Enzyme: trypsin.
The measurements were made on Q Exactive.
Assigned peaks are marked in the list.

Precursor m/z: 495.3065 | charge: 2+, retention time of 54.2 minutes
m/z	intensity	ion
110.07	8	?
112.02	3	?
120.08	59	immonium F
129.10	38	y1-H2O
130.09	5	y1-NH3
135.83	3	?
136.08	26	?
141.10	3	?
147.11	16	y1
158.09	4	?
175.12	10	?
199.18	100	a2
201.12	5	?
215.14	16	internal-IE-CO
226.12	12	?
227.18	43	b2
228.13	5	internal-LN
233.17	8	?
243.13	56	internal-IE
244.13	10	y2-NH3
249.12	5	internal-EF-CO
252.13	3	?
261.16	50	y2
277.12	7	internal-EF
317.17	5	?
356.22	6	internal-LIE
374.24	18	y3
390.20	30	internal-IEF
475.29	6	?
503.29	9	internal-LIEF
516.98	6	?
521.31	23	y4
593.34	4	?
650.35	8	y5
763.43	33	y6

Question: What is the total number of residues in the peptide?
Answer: The peptide is 8 residues long.

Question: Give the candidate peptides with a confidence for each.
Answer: ILIEFLNK - 99%

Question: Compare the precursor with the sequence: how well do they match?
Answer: Theory gives m/z 495.3051; the error is then +2.8 ppm.

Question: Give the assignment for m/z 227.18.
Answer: The peak at m/z 227.18 is b2: the first 2 residues (IL), charge 1+.